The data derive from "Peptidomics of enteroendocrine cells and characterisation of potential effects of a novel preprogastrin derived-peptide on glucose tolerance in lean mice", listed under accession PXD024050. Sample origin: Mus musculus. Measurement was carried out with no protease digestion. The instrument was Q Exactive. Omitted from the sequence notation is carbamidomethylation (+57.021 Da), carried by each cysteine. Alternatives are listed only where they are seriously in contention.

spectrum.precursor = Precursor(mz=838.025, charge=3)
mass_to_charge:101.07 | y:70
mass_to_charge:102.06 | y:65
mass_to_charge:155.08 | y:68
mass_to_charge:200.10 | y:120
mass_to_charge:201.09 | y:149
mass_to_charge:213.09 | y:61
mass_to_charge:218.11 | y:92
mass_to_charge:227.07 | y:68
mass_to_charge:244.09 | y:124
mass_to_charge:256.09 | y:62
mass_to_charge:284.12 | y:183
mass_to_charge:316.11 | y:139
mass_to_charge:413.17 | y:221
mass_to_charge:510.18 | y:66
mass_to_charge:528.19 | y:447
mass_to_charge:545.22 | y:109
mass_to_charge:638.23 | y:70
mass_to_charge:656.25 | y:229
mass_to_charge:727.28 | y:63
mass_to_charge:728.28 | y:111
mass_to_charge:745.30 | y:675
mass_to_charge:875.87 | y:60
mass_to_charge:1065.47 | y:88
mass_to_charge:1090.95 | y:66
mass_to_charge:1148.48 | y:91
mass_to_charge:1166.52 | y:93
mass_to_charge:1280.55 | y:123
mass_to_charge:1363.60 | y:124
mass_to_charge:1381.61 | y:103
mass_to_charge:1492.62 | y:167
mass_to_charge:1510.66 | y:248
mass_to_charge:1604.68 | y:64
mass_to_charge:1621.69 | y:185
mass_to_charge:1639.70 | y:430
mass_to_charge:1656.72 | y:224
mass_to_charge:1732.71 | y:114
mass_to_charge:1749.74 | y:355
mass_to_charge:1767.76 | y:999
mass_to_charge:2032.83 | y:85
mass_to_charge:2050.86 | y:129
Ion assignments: 101.07 Q immonium; 102.06 E immonium; 155.08 internal PG; 200.10 y2-18; 201.09 y2-17; 213.09 b2; 218.11 y2; 244.09 internal DQ; 284.12 internal PGE; 316.11 y3-17; 413.17 internal PGEE; 528.19 internal PGEED; 656.25 internal PGEEDQ; 727.28 y7-18; 728.28 y7-17; 745.30 y7; 875.87 b15-17^2+; 1065.47 b9; 1166.52 b10; 1363.60 b12-18; 1381.61 b12; 1510.66 b13; 1621.69 b14-18; 1639.70 b14; 1749.74 b15-18; 1767.76 b15; 2050.86 b18
Best candidate: DPIHKTDEETNTEEQPGEEDQA
Reliability: 90%
PTMs: none
Calculated monoisotopic mass: 2511.0521 Da
Backbone bonds with an ion: 9 of 21
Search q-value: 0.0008
Neutral mass: 2511.053 Da